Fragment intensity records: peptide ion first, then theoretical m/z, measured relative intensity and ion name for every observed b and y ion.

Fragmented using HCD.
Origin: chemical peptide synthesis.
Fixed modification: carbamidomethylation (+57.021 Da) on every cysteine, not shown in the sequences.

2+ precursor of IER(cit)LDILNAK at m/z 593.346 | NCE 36
```
147.113 50 y1,
218.150 29 y2,
243.134 100 b2,
332.193 77 y3,
400.219 18 b3,
445.277 88 y4,
558.361 51 y5,
673.388 95 y6,
786.472 97 y7,
968.541 9 b8
```

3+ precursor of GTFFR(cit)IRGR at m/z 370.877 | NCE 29
```
159.076 13 b2,
175.119 10 y1,
232.140 5 y2,
251.166 7 y4++,
329.709 17 y5++,
388.242 2 y3,
403.243 100 y6++,
476.777 98 y7++,
501.326 3 y4
```

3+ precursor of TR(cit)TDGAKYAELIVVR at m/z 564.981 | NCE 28
```
175.119 5 y1,
243.674 2 y4++,
259.140 9 b2,
274.187 7 y2,
300.216 2 y5++,
360.188 1 b3,
373.256 24 y3,
486.340 27 y4,
545.835 6 y9++,
599.424 16 y5,
609.864 18 y11++,
667.377 19 y12++,
717.901 100 y13++,
728.466 13 y6,
799.504 15 y7,
962.567 16 y8,
1090.662 2 y9
```

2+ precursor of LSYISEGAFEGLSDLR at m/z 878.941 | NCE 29
```
175.119 4 y1,
201.123 6 b2,
288.203 25 y2,
364.187 28 b3,
403.230 3 y3,
477.271 6 b4,
490.262 9 y4,
564.303 3 b5,
603.346 4 y5,
640.810 2 y12++,
660.367 23 y6,
778.883 1 y14++,
789.410 18 y7,
821.404 2 b8,
936.479 36 y8,
1007.516 16 y9,
1064.537 60 y10,
1193.580 28 y11,
1280.612 100 y12,
1393.696 19 y13,
1556.759 3 y14
```

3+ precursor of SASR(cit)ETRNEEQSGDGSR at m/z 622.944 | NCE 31
```
159.076 44 b2,
175.119 3 y1,
246.108 11 b3,
289.630 3 y6++,
319.172 34 y3,
353.659 3 y7++,
403.194 3 b4,
434.199 7 y4,
491.221 32 y5,
516.739 4 b9++,
578.253 66 y6,
581.260 2 b10++,
617.774 13 y11++,
668.298 49 y12++,
706.311 36 y7,
732.819 100 y13++,
789.385 2 b7,
803.340 11 b15++,
811.362 14 y14++,
835.354 12 y8,
846.856 55 b16++,
854.878 43 y15++,
890.396 2 y16++,
964.397 2 y9,
1032.470 3 b9,
1078.440 3 y10,
1161.513 5 b10
```

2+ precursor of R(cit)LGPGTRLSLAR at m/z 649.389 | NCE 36
```
175.119 100 y1,
246.156 7 y2,
271.176 8 b2,
328.198 2 b3,
359.240 5 y3,
370.214 1 b7++,
408.756 2 y7++,
446.272 12 y4,
485.793 13 y9++,
514.304 32 y10++,
559.356 20 y5,
562.333 16 b11++,
570.846 56 y11++,
1027.601 11 y10,
1123.658 30 b11
```